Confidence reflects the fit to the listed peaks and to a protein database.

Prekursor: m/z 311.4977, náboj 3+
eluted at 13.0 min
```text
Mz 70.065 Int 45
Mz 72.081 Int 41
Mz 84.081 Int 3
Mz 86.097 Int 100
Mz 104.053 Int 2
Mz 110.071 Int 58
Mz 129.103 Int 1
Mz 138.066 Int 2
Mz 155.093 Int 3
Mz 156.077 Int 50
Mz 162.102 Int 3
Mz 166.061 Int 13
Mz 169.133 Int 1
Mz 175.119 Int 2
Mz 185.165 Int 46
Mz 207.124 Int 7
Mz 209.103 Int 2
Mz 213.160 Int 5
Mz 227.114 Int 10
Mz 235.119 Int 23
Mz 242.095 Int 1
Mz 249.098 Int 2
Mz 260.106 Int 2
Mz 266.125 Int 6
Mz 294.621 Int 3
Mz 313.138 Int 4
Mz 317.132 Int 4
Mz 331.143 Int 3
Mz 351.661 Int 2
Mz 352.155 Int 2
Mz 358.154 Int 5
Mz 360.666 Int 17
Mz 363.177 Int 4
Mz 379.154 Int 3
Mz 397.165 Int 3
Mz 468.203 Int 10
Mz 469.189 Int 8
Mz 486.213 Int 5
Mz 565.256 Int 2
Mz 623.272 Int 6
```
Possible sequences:
1. LVPHQMAH [0.99]
Explained intensity: 91%
Bonds covered: 6 of 7
Annotation:
86.097  imm. L/I
110.071  imm. H
156.077  y1
185.165  a2
70.065  imm. P
72.081  imm. V
235.119  int PH
360.666  y6^2+
468.203  y4-18
227.114  y2
469.189  y4-17
207.124  int PH-28
623.272  y5
266.125  int HQ
213.160  b2
486.213  y4
358.154  y3
363.177  int PHQ
397.165  int HQM
331.143  int QMA
104.053  imm. M
138.066  y1-18
565.256  int PHQMA
209.103  y2-18
260.106  int QM
352.155  y6-17^2+

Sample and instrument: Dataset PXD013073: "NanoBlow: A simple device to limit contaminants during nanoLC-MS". Species: Mus musculus. Sample conditions: material: brain tryptic digest; dose: 500 ng peptide injected. Protein cleavage by trypsin. Acquired on Q Exactive with HCD.